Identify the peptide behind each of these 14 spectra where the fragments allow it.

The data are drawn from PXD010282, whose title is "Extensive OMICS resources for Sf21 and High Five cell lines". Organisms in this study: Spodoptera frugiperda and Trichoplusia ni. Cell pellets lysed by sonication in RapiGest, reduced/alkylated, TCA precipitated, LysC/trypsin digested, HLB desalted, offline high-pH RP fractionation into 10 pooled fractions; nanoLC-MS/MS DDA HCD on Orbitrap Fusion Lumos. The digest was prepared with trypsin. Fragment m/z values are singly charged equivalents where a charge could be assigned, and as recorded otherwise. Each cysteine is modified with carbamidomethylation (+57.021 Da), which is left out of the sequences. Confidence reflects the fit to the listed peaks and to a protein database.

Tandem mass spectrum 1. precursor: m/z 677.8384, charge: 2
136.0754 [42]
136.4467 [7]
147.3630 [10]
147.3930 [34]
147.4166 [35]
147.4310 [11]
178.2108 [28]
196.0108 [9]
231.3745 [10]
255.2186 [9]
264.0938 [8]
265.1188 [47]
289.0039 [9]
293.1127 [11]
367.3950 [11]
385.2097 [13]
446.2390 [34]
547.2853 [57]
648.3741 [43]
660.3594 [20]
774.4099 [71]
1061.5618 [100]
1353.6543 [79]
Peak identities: 446.2390 = y4+; 547.2853 = y5+ +T; 660.3594 = y6+ +I; 774.4099 = y7+ +N; 1061.5618 = y10+ +SSL; 293.1127 = b2+ +YE; 265.1188 = a2+; 136.0754 = Imm-Y
Peptide candidates: {"YESSLNITPSSR with an M+1 precursor": 0.90}
Formula: C57H92N16O22; Explained intensity: 55%; Bond coverage: 5 of 11; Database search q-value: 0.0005; Measured neutral mass: 1353.662 Da (M+1 peak)

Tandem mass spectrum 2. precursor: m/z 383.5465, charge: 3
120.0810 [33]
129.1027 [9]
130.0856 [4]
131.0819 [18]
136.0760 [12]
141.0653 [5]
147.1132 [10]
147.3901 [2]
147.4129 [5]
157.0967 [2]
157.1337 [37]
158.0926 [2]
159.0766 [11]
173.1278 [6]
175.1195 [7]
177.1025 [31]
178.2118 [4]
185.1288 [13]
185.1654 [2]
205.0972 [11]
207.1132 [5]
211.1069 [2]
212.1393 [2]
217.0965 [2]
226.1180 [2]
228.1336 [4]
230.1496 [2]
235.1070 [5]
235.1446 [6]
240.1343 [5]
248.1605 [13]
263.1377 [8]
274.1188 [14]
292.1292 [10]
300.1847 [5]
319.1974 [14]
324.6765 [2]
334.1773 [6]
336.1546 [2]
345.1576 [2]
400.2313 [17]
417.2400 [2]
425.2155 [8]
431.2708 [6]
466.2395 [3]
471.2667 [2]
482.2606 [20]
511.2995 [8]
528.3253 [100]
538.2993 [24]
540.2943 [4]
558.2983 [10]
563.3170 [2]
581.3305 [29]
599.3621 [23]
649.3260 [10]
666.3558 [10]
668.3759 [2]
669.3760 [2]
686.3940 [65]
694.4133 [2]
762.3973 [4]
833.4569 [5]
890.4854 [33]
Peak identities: 147.1132 = y1+ +K; 431.2708 = y3+ +QR; 528.3253 = y4+ +P; 599.3621 = y5+ +A; 300.1847 = y5++; 686.3940 = y6+ +S; 833.4569 = y7+ +F; 417.2400 = y7++; 890.4854 = y8+ +G; 159.0766 = b2+ +GT; 129.1027 = y1-H2O+; 130.0856 = y1-NH3+; 511.2995 = y4-NH3+; 141.0653 = b2-H2O+; 240.1343 = b3-H2O+; 131.0819 = a2+; 230.1496 = a3+; 157.0967 = int VG; 177.1025 = int GF-CO; 205.0972 = int GF; 207.1132 = int FS-CO; 217.0965 = int FS-H2O; 226.1180 = int PQ; 235.1070 = int FS; 274.1188 = int GFS-H2O; 292.1292 = int GFS; 120.0810 = Imm-F
Peptide candidates: {"GTVGFSAPQRK with an M+1 precursor": 0.99}
Formula: C50H82N16O15; Explained intensity: 59%; Bond coverage: 8 of 10; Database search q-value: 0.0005; Measured neutral mass: 1147.618 Da (M+1 peak)

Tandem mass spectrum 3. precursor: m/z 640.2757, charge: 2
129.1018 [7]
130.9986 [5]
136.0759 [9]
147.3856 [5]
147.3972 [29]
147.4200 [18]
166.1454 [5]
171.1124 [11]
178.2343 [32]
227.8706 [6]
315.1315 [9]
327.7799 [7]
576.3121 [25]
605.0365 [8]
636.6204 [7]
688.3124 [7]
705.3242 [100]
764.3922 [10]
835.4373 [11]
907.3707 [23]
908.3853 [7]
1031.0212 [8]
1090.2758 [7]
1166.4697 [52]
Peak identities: 705.3242 = y5+; 907.3707 = y7+ +SD; 1166.4697 = y10+ +GSD; 171.1124 = b2+ +IG; 129.1018 = y1-H2O+
Peptide candidates: {"IGSDSDPENW[Dioxidation]K": 0.35}
Measured neutral mass: 1278.537 Da

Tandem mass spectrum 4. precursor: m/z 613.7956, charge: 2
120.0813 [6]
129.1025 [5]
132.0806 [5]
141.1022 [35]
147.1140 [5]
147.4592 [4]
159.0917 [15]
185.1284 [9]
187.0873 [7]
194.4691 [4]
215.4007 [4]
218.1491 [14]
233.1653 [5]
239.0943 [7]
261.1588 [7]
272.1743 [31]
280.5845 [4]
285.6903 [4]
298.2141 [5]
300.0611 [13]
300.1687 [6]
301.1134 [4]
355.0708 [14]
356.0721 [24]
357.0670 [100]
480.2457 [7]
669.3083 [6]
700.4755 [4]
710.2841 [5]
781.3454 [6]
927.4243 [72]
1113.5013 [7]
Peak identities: 147.1140 = y1+ +K; 218.1491 = y2+ +A; 480.2457 = y4+ +FN[Deamidated]; 927.4243 = y8+; 1113.5013 = y9+ +W; 300.1687 = b2+ +LW; 129.1025 = y1-H2O+; 272.1743 = a2+; 301.1134 = int GEN; 120.0813 = Imm-F; 159.0917 = Imm-W
Peptide candidates: {"LWGENFFN[Deamidated]AK": 0.95}
Formula: C59H79N13O16; Explained intensity: 39%; Bond coverage: 5 of 9; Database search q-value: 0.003; Measured neutral mass: 1225.577 Da

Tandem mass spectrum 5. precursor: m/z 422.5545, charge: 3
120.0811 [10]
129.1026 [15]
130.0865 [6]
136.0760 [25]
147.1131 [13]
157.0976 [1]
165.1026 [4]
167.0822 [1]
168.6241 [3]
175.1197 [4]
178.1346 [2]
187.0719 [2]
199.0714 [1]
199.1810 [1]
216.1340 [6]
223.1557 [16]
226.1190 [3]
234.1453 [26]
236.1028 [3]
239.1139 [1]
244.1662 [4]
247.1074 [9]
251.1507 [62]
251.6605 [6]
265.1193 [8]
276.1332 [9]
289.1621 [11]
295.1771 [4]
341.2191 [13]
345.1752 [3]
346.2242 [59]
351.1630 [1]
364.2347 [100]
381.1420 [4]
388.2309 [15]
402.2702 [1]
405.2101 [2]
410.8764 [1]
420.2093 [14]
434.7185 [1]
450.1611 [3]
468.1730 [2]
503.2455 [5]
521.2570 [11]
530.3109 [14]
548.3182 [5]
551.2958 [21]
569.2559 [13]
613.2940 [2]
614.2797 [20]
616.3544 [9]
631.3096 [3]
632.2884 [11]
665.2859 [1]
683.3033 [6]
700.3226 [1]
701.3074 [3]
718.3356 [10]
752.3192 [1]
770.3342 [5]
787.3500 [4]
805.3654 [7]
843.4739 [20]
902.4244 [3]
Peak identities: no ion series assigned
Peptide candidates: not identified
Measured neutral mass: 1264.642 Da

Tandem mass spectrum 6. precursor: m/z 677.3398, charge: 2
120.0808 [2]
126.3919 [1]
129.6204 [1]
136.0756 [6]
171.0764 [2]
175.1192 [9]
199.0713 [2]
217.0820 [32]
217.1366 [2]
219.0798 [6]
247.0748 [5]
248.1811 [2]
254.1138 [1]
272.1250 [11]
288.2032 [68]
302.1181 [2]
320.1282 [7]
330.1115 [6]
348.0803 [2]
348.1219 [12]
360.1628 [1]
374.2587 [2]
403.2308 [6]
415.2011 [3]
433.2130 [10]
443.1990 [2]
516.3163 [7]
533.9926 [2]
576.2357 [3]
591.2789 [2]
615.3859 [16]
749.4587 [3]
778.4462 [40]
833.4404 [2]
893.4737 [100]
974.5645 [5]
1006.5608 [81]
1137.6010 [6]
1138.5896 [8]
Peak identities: 175.1192 = y1+ +R; 288.2032 = y2+ +I; 403.2308 = y3+ +D; 516.3163 = y4+ +I; 615.3859 = y5+ +V; 778.4462 = y6+ +Y; 893.4737 = y7+ +D; 1006.5608 = y8+ +I; 1137.6010 = y9+ +M; 217.0820 = b2+ +TN[Deamidated]; 348.1219 = b3+ +M; 576.2357 = b5+ +ID; 199.0713 = b2-H2O+; 330.1115 = b3-H2O+; 443.1990 = b4-H2O+; 320.1282 = a3+; 219.0798 = int N[Deamidated]M-CO; 247.0748 = int N[Deamidated]M; 136.0756 = Imm-Y
Peptide candidates: {"TN[Deamidated]MIDYVIDIR": 0.98}
Formula: C59H96N14O20S; Explained intensity: 87%; Bond coverage: 9 of 10; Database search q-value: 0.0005; Measured neutral mass: 1352.665 Da

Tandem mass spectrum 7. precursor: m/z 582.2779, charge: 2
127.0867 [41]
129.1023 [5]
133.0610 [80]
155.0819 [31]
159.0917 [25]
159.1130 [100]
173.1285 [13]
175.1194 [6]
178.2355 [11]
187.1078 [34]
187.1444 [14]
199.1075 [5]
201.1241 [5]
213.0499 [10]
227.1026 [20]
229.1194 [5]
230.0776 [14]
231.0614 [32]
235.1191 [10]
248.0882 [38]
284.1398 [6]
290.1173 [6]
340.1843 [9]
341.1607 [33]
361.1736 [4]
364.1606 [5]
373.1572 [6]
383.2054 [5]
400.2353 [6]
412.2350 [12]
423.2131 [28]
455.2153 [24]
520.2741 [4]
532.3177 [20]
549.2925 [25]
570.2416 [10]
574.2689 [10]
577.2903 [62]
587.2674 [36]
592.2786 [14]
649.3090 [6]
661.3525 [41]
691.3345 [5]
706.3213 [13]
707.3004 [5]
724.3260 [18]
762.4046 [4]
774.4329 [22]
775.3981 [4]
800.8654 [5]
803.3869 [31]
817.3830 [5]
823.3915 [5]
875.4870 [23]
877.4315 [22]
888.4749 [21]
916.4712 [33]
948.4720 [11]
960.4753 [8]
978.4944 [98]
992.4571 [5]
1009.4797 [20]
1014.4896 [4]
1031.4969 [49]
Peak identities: 133.0610 = y1+ +N; 248.0882 = y2+ +D; 361.1736 = y3+ +I; 587.2674 = y5+ +PE; 724.3260 = y6+ +H; 823.3915 = y7+ +V; 1009.4797 = y8+ +W; 155.0819 = b2+ +GP; 341.1607 = b3+ +W; 577.2903 = b5+ +VH; 803.3869 = b7+ +PE; 916.4712 = b8+ +I; 1031.4969 = b9+ +D; 230.0776 = y2-H2O+; 231.0614 = y2-NH3+; 570.2416 = y5-NH3+; 706.3213 = y6-H2O+; 707.3004 = y6-NH3+; 992.4571 = y8-NH3+; 127.0867 = a2+; 549.2925 = a5+; 888.4749 = a8+; 199.1075 = int PE-CO; 201.1241 = int ID-CO; 227.1026 = int PE; 229.1194 = int ID; 235.1191 = int HP; 284.1398 = int PW; 364.1606 = int HPE; 423.2131 = int WVH; 455.2153 = int PEID; 159.0917 = Imm-W
Peptide candidates: {"GPWVHPEIDN": 0.99}
Formula: C53H74N14O16; Explained intensity: 58%; Bond coverage: 7 of 9; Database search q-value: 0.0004; Measured neutral mass: 1162.541 Da

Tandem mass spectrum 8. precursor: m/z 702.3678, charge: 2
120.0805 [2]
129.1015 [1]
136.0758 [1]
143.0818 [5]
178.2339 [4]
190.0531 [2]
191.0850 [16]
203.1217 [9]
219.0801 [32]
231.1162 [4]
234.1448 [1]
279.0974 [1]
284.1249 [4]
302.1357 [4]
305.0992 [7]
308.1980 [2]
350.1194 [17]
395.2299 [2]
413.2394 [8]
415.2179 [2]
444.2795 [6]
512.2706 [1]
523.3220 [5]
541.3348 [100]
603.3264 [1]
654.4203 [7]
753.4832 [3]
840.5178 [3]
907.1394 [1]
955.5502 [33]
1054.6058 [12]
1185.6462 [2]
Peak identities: 234.1448 = y2+ +SK; 444.2795 = y4+ +PL; 541.3348 = y5+ +P; 654.4203 = y6+ +I; 753.4832 = y7+ +V; 840.5178 = y8+ +S; 955.5502 = y9+ +N[Deamidated]; 1054.6058 = y10+ +V; 1185.6462 = y11+ +M; 219.0801 = b2+ +SM; 350.1194 = b3+ +M; 129.1015 = y1-H2O+; 523.3220 = y5-H2O+; 191.0850 = a2+; 203.1217 = int MV-CO; 231.1162 = int MV; 284.1249 = int VN[Deamidated]S-H2O; 302.1357 = int VN[Deamidated]S; 308.1980 = int IPP; 395.2299 = int PPLS; 415.2179 = int N[Deamidated]SVI
Peptide candidates: {"SMMVN[Deamidated]SVIPPLSK": 0.99}
Formula: C61H106N14O19S2; Explained intensity: 89%; Bond coverage: 9 of 12; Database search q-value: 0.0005; Measured neutral mass: 1402.721 Da

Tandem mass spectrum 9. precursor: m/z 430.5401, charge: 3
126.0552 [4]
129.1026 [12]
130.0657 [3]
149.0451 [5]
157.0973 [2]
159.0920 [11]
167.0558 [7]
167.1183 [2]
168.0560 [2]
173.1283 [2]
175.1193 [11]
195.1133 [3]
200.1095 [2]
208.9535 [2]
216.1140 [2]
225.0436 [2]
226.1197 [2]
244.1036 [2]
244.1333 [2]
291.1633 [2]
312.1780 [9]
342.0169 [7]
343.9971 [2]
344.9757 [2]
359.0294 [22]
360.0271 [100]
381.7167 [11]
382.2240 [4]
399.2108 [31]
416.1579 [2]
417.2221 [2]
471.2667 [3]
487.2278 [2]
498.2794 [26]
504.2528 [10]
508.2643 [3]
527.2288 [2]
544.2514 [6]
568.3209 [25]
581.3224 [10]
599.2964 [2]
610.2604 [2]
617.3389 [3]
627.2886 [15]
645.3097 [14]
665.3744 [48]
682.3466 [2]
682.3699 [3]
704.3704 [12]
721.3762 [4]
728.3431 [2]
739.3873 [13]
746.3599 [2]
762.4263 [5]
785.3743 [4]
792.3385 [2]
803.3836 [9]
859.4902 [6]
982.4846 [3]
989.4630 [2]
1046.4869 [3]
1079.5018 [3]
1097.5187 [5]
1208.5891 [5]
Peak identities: 175.1193 = y1+ +R; 312.1780 = y2+ +H; 399.2108 = y3+ +S; 200.1095 = y3++; 498.2794 = y4+ +V; 746.3599 = y6+ +TM[Oxidation]; 803.3836 = y7+ +G; 989.4630 = y8+ +W; 1046.4869 = y9+ +G; 244.1333 = b2+ +KN[Deamidated]; 487.2278 = b4+ +GW; 544.2514 = b5+ +G; 792.3385 = b7+ +TM[Oxidation]; 728.3431 = y6-H2O+; 739.3873 = y7-CH4SO+; 785.3743 = y7-H2O+; 982.4846 = y9-CH4SO+; 1097.5187 = y10-CH4SO+; 226.1197 = b2-H2O+; 527.2288 = b5-NH3+; 627.2886 = b6-H2O+; 645.3097 = p++; 416.1579 = int N[Deamidated]GWG; 159.0920 = Imm-W
Peptide candidates: {"KN[Deamidated]GWGTM[Oxidation]VSHR": 0.99}
Formula: C54H84N18O17S; Explained intensity: 34%; Bond coverage: 8 of 10; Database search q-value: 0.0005; Measured neutral mass: 1288.598 Da

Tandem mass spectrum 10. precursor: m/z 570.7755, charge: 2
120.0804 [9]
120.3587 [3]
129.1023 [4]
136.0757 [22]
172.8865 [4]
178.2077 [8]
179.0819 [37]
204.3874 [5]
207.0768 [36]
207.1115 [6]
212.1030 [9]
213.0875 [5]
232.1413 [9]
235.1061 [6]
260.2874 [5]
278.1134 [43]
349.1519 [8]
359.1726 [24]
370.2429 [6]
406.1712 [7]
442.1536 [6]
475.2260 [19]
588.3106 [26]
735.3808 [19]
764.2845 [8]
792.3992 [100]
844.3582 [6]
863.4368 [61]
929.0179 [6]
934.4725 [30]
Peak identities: 232.1413 = y2+ +GR; 475.2260 = y4+ +NE; 588.3106 = y5+ +L; 735.3808 = y6+ +F; 792.3992 = y7+ +G; 863.4368 = y8+ +A; 934.4725 = y9+ +A; 207.0768 = b1+ +[Carbamyl]-Y; 278.1134 = b2+ +A; 349.1519 = b3+ +A; 406.1712 = b4+ +G; 179.0819 = a1+; 120.0804 = Imm-F; 136.0757 = Imm-Y
Peptide candidates: {"[Carbamyl]-YAAGFLNEGR": 0.90}
Formula: C50H73N15O16; Explained intensity: 79%; Bond coverage: 7 of 9; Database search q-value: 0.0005; Measured neutral mass: 1139.536 Da

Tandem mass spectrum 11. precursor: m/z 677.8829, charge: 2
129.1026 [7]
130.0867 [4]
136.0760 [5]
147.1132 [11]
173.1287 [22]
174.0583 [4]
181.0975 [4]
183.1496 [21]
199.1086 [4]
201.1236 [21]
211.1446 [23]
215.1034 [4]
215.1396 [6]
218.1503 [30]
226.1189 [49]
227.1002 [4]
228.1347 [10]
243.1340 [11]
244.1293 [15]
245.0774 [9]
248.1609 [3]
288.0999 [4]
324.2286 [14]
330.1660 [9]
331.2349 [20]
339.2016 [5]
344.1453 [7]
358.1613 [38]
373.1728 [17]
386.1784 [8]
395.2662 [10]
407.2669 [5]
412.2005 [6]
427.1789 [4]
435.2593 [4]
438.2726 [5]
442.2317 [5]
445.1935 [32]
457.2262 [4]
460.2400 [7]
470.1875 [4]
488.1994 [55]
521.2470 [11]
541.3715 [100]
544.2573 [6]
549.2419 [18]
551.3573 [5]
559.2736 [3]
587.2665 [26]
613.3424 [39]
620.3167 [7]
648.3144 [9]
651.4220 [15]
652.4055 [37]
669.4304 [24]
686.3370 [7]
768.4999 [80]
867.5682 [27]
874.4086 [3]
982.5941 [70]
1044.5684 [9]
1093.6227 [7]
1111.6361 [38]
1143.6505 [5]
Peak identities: 147.1132 = y1+ +K; 218.1503 = y2+ +A; 331.2349 = y3+ +I; 541.3715 = y5+ +PI; 669.4304 = y6+ +Q; 768.4999 = y7+ +V; 867.5682 = y8+ +V; 982.5941 = y9+ +D; 1111.6361 = y10+ +E; 244.1293 = b2+ +[Carbamyl]-SL; 373.1728 = b3+ +E; 488.1994 = b4+ +D; 587.2665 = b5+ +V; 686.3370 = b6+ +V; 129.1026 = y1-H2O+; 130.0867 = y1-NH3+; 201.1236 = y2-NH3+; 652.4055 = y6-NH3+; 1093.6227 = y10-H2O+; 226.1189 = b2-H2O+; 470.1875 = b4-H2O+; 559.2736 = a5+; 183.1496 = int PI-CO; 211.1446 = int PI; 215.1034 = int DV; 215.1396 = int LE-CO; 228.1347 = int VQ; 243.1340 = int LE; 245.0774 = int ED; 324.2286 = int PII; 339.2016 = int QPI; 344.1453 = int EDV; 358.1613 = int LED; 395.2662 = int PIIA; 438.2726 = int VQPI; 442.2317 = int DVVQ
Peptide candidates: {"[Carbamyl]-SLEDVVQPIIAK": 0.90}
Formula: C60H103N15O20; Explained intensity: 76%; Bond coverage: 9 of 11; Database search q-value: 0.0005; Measured neutral mass: 1353.751 Da

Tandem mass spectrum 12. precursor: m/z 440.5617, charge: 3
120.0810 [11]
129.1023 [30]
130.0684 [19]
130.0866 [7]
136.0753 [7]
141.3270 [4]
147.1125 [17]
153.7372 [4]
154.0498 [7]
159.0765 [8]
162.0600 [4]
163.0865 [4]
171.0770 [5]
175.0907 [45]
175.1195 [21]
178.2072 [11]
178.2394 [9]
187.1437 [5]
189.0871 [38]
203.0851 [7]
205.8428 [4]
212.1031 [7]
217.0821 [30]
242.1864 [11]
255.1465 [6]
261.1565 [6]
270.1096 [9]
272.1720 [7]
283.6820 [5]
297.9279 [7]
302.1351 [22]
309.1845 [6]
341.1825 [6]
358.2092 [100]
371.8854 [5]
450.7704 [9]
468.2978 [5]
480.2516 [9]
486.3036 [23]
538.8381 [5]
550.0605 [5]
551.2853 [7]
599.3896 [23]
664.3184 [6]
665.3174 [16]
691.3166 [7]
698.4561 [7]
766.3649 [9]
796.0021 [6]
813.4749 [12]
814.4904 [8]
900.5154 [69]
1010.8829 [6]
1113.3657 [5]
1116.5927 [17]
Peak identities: 147.1125 = y1+ +K; 261.1565 = y2+ +N; 358.2092 = y3+ +P; 486.3036 = y4+ +K; 599.3896 = y5+ +L; 698.4561 = y6+ +V; 813.4749 = y7+ +D; 900.5154 = y8+ +S; 1116.5927 = y10+ +SE; 203.0851 = b2+ +MA; 129.1023 = y1-H2O+; 130.0866 = y1-NH3+; 341.1825 = y3-NH3+; 175.0907 = a2+; 159.0765 = int AS; 189.0871 = int SE-CO; 212.1031 = int PN; 217.0821 = int SE; 242.1864 = int LK; 302.1351 = int SDV
Peptide candidates: {"MASESDVLKPNK with an M+1 precursor": 0.99}
Formula: C55H95N15O20S; Explained intensity: 65%; Bond coverage: 9 of 11; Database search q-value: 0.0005; Measured neutral mass: 1318.663 Da (M+1 peak)

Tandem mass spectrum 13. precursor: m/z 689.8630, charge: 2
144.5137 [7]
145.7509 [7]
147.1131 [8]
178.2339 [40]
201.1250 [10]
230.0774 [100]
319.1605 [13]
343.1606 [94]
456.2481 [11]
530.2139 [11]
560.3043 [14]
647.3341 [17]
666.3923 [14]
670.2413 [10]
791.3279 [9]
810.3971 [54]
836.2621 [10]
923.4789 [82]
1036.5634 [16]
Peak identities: 147.1131 = y1+ +K; 319.1605 = y3+ +N[Deamidated]G; 560.3043 = y5+ +LQ; 647.3341 = y6+ +S; 810.3971 = y7+ +Y; 923.4789 = y8+ +I; 1036.5634 = y9+ +I; 230.0774 = b2+ +DN; 343.1606 = b3+ +L; 456.2481 = b4+ +I; 201.1250 = int SL
Peptide candidates: {"DNLIIYSLQN[Deamidated]GK": 0.95}
Formula: C61H99N15O21; Explained intensity: 80%; Bond coverage: 8 of 11; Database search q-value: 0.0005; Measured neutral mass: 1377.711 Da

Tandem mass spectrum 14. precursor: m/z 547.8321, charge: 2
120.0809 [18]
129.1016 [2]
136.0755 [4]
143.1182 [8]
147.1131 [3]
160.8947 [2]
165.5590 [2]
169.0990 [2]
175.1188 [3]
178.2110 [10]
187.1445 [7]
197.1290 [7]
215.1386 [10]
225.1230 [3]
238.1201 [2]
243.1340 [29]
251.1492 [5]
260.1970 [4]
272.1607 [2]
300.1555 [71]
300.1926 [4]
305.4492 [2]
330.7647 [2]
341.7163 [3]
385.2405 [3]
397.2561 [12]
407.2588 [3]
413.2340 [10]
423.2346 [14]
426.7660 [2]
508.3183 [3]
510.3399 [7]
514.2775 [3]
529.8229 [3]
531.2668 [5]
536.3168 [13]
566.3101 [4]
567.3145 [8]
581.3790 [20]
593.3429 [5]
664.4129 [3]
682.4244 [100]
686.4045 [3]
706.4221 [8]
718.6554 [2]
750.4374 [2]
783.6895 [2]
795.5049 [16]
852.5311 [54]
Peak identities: 147.1131 = y1+ +K; 260.1970 = y2+ +I; 397.2561 = y3+ +H; 510.3399 = y4+ +L; 581.3790 = y5+ +A; 682.4244 = y6+ +T; 341.7163 = y6++; 795.5049 = y7+ +I; 852.5311 = y8+ +G; 426.7660 = y8++; 243.1340 = b2+ +[Formyl]-TL; 300.1555 = b3+ +G; 129.1016 = y1-H2O+; 664.4129 = y6-H2O+; 225.1230 = b2-H2O+; 567.3145 = b6-H2O+; 215.1386 = a2+; 272.1607 = a3+; 251.1492 = int LH; 423.2346 = int TALH
Peptide candidates: {"[Formyl]-TLGITALHIK": 0.90}
Formula: C50H87N13O14; Explained intensity: 72%; Bond coverage: 8 of 9; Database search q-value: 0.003; Measured neutral mass: 1093.650 Da